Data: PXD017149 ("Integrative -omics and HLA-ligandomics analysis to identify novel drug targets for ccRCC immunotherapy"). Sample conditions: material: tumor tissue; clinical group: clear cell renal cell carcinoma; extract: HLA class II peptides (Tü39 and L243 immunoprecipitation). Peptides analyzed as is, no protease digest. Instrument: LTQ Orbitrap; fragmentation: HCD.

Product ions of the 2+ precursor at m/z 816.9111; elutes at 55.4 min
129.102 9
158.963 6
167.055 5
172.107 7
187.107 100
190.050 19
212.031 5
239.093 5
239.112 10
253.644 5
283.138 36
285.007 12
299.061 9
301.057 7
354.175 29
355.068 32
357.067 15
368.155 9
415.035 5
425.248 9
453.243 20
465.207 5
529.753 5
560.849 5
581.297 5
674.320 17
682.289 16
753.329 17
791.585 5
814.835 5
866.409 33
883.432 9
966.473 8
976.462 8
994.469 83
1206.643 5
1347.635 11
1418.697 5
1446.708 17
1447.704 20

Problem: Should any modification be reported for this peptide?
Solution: The answer is no.

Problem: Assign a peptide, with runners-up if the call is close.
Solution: THEWQALQPGQAVPA (confident, 99%)

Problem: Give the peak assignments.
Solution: 187.107 y2; 239.112 b2; 368.155 b3; 682.289 b5; 753.329 b6; 866.409 b7; 994.469 b8; 1347.635 b12; 674.320 b12^2; 1446.708 b13; 976.462 b8-H2O; 966.473 a8; 1418.697 a13; 283.138 internal QPG; 354.175 internal PGQA; 453.243 internal PGQAV; 1447.704 b13 13C